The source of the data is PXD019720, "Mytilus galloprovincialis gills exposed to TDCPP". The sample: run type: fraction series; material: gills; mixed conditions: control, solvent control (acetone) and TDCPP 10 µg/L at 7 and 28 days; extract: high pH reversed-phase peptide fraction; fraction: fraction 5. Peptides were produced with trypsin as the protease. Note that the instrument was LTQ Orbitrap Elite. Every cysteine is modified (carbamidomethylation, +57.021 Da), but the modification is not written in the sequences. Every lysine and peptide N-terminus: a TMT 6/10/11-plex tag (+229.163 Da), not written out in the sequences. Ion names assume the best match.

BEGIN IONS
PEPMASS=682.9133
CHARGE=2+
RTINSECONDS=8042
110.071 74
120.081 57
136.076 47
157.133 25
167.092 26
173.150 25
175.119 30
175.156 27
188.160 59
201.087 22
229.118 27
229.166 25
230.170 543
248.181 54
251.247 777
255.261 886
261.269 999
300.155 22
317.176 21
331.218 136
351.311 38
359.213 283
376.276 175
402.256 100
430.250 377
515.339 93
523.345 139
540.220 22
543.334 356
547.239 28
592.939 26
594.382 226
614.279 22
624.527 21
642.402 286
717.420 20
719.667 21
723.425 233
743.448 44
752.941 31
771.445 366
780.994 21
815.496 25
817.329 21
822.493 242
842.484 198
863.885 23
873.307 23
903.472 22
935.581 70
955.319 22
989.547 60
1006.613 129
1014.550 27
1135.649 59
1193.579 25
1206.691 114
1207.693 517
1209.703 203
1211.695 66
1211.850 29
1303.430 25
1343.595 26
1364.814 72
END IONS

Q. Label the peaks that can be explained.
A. y_1+ (376.276) | y_2+ (523.345) | y_3+ (594.382) | y_4+ (723.425) | y_5+ (822.493) | y_6+ (935.581) | y_7+ (1006.613) | b_1+ (359.213) | b_2+ (430.250) | b_3+ (543.334) | b_4+ (642.402) | b_5+ (771.445) | b_6+ (842.484) | b_7+ (989.547) | a_1+ (331.218) | a_2+ (402.256) | a_3+ (515.339) | a_5+ (743.448) | parent+ (1364.814) | int(EA) (201.087) | int(VE) (229.118) | int(VEA) (300.155) | imm F (120.081) | tag ion (230.170)

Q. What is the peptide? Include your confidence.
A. EAIVEAFK
Estimated confidence: 0.99

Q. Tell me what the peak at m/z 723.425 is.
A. For m/z 723.425, the assignment is y_4+: the last 4 residues (EAFK), charge 1+.

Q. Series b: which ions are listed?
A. b1, b2, b3, b4, b5, b6 and b7.

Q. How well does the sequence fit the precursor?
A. The mass error is +0.3 ppm, as the calculated m/z is 682.9131.

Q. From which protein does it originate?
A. EF-hand domain-containing protein (MGAL_10B062908, A0A8B6CHJ2), residues 79 to 86.